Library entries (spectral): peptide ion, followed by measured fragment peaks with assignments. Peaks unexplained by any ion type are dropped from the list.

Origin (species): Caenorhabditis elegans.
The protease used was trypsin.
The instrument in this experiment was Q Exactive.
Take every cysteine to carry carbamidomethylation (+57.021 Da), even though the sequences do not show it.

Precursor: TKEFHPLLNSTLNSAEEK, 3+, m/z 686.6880
147.112	58	y1
258.145	21	y2-18
276.155	52	y2
387.187	20	y3-18
476.233	17	y4
563.269	23	y5
575.311	16	b10-18(2+)
643.321	100	b5
660.283	16	y6-17
677.305	98	y6
708.372	19	y13(2+)
790.399	71	y7
891.438	53	y8
906.456	23	y16-17(2+)
978.469	61	y9
1092.528	55	y10
1205.604	23	y11
1398.684	18	y13-17
Probability: 99%

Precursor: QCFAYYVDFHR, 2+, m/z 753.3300
110.071	34	immonium H
120.081	94	immonium F
136.076	92	immonium Y
175.118	63	y1
272.069	29	b2-17
289.097	28	b2
312.176	23	y2
419.137	100	b3-17
459.245	81	y3
490.173	61	b4-17
574.273	30	y4
673.341	30	y5
744.825	85	precursor-17(2+)
836.402	85	y6
999.466	95	y7
1070.501	23	y8
Probability: 90%

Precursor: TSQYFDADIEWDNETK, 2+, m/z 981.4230
147.112	13	y1
248.160	24	y2
299.135	33	b3-18
317.145	24	b3
480.211	30	b4
491.242	30	y4
606.271	67	y5
792.350	60	y6
921.394	100	y7
1034.482	59	y8
1149.512	66	y9
1220.537	35	y10
1335.568	73	y11
1482.633	72	y12
Probability: 99%

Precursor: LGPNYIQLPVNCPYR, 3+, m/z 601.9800
136.076	29	immonium Y
175.118	16	y1
242.150	13	internal IQ
311.170	5	internal PVN
375.167	4	internal PNY
382.209	5	b4
418.209	3	y3-17
435.236	18	y3
453.216	22	y7(2+)
517.275	5	a5
528.242	6	b5-17
545.274	23	b5
595.264	7	y4
641.326	14	b6-17
658.353	17	b6
709.304	45	y5
769.387	15	b7-17
786.413	23	b7
808.371	20	y6
899.484	5	b8
905.429	100	y7
Probability: 85%
Alternatives: LGPNYLQIPVNCPYR (10%)